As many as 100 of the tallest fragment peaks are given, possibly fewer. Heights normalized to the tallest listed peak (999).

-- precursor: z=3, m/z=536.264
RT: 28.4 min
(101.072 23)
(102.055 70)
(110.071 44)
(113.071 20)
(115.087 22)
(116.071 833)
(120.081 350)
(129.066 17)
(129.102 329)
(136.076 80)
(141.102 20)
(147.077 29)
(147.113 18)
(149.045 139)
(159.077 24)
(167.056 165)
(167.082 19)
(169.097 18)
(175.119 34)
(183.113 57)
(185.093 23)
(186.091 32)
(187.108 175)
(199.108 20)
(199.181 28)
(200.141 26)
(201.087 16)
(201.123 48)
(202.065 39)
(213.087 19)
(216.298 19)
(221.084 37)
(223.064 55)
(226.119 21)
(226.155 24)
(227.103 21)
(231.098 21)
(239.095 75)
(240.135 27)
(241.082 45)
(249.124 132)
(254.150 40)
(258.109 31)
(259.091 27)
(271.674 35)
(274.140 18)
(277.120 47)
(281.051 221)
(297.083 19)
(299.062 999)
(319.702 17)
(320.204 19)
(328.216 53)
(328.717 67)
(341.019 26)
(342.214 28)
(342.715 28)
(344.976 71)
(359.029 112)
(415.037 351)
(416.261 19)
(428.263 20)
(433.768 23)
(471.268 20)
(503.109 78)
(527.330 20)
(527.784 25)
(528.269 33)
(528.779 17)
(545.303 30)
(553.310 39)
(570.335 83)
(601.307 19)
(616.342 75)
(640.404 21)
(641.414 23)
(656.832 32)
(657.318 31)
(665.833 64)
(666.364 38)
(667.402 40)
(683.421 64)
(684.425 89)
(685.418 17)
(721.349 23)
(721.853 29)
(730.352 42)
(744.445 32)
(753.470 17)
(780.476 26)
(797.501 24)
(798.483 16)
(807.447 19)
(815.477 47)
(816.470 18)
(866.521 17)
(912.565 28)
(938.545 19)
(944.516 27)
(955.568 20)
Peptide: FEEEQEAKAELQR [0.99]
Calculated mass: 1605.7635 Da
Matched intensity: 18%
Residues whose order the peaks leave open: E4-Q5, L11-Q12
Fragment assignments: [(120.081, "imm(F)"), (249.124, "a2+"), (616.342, "y5+"), (102.055, "imm(E)"), (665.833, "y11++"), (815.477, "y7+"), (277.120, "b2+"), (730.352, "y12++"), (175.119, "y1+"), (528.269, "y4-NH3+"), (656.832, "y11-H2O++"), (744.445, "y6+"), (657.318, "y11-NH3++"), (545.303, "y4+"), (721.853, "y12-NH3++"), (944.516, "y8+"), (527.784, "y9-H2O++"), (721.349, "y12-H2O++"), (101.072, "imm(Q)"), (601.307, "y10++"), (416.261, "y3+")]

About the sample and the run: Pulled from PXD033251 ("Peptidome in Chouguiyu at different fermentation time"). Organism(s): Siniperca chuatsi. Sample details: material: fermented fish (Chouguiyu); treatment: spontaneous fermentation; time: 8 days fermentation; extract: peptide extract (0.01 M HCl, ethanol deproteinised). The analysis was done without digesting the sample with a protease. MS2 spectra: HCD, acquired on Q Exactive HF.